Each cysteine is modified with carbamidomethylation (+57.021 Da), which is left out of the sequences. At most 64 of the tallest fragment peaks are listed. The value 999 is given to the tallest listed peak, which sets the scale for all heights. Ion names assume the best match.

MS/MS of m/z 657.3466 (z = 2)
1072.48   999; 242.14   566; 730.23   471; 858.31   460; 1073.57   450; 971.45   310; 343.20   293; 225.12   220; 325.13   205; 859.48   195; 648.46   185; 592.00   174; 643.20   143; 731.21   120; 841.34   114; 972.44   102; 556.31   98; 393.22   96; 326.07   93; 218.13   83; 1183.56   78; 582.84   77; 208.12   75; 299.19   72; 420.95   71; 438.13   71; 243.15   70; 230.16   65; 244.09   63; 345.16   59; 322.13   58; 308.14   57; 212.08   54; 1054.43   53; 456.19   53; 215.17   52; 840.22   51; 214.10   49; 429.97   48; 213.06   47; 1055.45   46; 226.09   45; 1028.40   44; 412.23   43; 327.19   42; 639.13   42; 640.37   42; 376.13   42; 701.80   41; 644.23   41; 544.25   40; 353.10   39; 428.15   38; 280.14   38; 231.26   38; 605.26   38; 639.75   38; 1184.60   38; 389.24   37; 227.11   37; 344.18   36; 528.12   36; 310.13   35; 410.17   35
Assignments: 214.10 a2; 225.12 b2-NH3; 242.14 b2; 322.13 y2; 325.13 b3-H2O; 343.20 b3; 376.13 y3-NH3; 393.22 y3; 428.15 a4; 456.19 b4; 556.31 y4; 592.00 y10-H2O++; 643.20 y5; 644.23 y5 isotope; 648.46 prec-H2O++; 730.23 y6; 731.21 y6 isotope; 841.34 y7-NH3; 858.31 y7; 859.48 y7 isotope; 971.45 y8; 972.44 y8 isotope; 1054.43 y9-H2O; 1072.48 y9; 1073.57 y9 isotope; 1183.56 y10-NH3; 1184.60 y10-NH3 isotope
Matches: {"IQTLQSSYAFR": "high, 99%"}
PTMs: none
Calculated mass: 1312.6776 Da
Share of listed intensity explained: 75%
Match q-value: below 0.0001
From protein: Exodeoxyribonuclease 7 large subunit (xseA, P54521)
Position in protein: 295-305
Species: Bacillus subtilis
Precursor neutral mass: 1312.679 Da

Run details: Source organism: Bacillus subtilis subsp. subtilis NCIB 3610 = ATCC 6051 = DSM 10. Conditions of this sample: strain: NCIB 3610; material: pellicle biofilm cells; time: 32 h. Protease: trypsin. Fragmentation = HCD. MS2 resolution: low (0.5 m/z tolerance).